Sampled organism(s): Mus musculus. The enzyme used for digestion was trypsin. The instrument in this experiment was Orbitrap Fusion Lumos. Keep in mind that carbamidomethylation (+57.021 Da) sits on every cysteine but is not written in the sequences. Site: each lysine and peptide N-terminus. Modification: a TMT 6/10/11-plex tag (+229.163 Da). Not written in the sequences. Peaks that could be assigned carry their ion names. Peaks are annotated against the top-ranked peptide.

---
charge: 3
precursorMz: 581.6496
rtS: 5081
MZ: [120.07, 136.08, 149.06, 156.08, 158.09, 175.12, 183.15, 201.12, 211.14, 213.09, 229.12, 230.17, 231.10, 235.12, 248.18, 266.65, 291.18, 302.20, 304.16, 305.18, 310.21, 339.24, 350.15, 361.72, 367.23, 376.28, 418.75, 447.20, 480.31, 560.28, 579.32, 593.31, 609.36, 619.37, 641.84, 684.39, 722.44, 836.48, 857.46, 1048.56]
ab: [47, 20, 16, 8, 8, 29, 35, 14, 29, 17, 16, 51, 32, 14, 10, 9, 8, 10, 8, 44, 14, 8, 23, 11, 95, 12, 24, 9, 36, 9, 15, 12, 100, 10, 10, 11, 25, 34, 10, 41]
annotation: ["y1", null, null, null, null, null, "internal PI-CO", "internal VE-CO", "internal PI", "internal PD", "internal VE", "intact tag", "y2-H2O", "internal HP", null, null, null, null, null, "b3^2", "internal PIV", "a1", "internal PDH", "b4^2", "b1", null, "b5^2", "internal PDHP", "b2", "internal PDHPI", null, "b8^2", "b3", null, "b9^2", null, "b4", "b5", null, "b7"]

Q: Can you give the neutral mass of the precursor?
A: Multiplying (m/z − 1.00728) by 3 gives a neutral mass of 1741.927 Da.

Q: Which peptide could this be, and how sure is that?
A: HLEINPDHPIVET
Probability correct: 0.99